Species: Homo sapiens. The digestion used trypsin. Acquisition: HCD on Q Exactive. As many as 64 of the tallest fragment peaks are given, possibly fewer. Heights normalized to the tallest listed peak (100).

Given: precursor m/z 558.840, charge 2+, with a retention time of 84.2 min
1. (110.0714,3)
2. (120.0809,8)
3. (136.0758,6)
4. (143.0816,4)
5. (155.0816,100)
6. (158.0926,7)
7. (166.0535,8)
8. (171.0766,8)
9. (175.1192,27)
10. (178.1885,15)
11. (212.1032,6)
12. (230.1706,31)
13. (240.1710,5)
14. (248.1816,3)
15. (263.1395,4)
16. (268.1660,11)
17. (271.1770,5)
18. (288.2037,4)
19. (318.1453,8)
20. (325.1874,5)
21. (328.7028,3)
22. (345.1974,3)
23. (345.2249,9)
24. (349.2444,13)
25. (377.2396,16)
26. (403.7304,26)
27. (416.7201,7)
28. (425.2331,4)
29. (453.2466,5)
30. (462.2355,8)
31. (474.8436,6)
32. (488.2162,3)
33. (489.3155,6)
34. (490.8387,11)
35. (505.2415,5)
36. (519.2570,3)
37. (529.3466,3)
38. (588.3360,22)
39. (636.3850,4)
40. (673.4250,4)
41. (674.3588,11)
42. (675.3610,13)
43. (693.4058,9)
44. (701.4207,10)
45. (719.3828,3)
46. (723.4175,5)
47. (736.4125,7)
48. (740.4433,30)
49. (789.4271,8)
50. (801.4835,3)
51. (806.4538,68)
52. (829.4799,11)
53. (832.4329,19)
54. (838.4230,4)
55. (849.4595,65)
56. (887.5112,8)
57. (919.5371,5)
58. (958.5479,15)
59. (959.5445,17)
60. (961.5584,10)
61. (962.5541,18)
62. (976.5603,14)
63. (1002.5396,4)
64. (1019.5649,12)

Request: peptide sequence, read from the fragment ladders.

The precursor at m/z 558.840, charge 2+, has a neutral mass of 1115.665 Da.

With water plus a proton (19.018) as the starting point, the y ladder from the C-terminus reads:
y1 175.1192: +156.1014 = R
y2 288.2037: +113.0845 = L/I
y4 529.3466: +241.1429 = a gap that fits L/I + Q (order open)
y6 740.4433: +211.0967 = a gap that fits N + P (order open)
Step from the final y ion to the whole peptide (MH+): 376.23 = F with the terminal +229.16

b series, read from the N-terminus, starting from a proton (1.007):
b1 377.2396: +376.2323 = F with the terminal +229.16
b3 588.3360: +211.0964 = a gap that fits N + P (order open)
b4 701.4207: +113.0847 = L/I
b5 829.4799: +128.0592 = Q
MH+ less water exceeds the last b ion by 269.18, corresponding to a gap that fits L/I + R (order open)

What the steps support is (tmt)-F[211.0964 Da]LQLR; they leave the rest open. Each L may be isoleucine.

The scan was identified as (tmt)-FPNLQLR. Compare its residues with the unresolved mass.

- PN: calculated 211.096, observed 211.0964
Total: 1115.665 Da calculated, 1115.665 Da from the precursor.

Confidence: high
Assignments:
- intact tag, 230.1706
- y6, 740.4433
- y1, 175.1192
- b3, 588.3360
- b1, 377.2396
- a1, 349.2444
- b5, 829.4799
- b4, 701.4207
- imm(F), 120.0809
- y1-NH3, 158.0926
- internal PNLQ, 453.2466
- y6-NH3, 723.4175
- y2-NH3, 271.1770
- internal PNL, 325.1874
- a4, 673.4250
- y2, 288.2037
- a5, 801.4835
- y4, 529.3466